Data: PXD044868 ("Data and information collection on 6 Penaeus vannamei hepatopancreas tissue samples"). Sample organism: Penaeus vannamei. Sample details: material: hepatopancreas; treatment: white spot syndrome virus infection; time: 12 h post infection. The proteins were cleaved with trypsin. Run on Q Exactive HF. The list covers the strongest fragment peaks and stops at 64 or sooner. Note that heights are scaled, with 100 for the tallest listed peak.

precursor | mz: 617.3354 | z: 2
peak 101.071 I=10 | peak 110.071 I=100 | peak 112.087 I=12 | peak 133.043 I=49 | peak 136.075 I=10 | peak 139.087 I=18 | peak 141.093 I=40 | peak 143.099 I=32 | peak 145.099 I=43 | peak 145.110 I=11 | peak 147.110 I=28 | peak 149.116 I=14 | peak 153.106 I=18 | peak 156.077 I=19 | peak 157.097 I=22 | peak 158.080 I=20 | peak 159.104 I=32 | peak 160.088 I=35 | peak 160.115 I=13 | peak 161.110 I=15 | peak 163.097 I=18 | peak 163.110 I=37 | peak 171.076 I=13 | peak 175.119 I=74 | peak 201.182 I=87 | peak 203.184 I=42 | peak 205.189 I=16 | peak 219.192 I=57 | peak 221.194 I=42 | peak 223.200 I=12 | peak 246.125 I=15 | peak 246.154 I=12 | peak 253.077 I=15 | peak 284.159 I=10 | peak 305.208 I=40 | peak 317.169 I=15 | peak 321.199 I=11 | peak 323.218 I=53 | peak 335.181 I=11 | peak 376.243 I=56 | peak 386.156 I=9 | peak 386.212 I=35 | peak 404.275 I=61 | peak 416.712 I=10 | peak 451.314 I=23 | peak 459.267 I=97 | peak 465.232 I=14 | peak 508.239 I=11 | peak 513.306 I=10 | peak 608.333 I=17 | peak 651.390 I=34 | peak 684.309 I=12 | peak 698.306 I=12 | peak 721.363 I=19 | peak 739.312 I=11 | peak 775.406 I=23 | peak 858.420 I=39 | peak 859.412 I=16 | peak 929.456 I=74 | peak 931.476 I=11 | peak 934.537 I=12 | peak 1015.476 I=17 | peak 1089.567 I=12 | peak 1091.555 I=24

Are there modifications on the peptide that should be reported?
Yes. Present: an iTRAQ 8-plex tag on the N-terminus.

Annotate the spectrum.
175.119: y1
459.267: y4
721.363: y6
858.420: y7
376.243: b1
513.306: b2
775.406: b4
416.712: b5 2+
931.476: b6
608.333: precursor-H2O 2+
101.071: imm Q
110.071: imm H
112.087: imm R-NH3

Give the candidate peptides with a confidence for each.
* [iTRAQ8plex]-AHFDGVQR (near certain)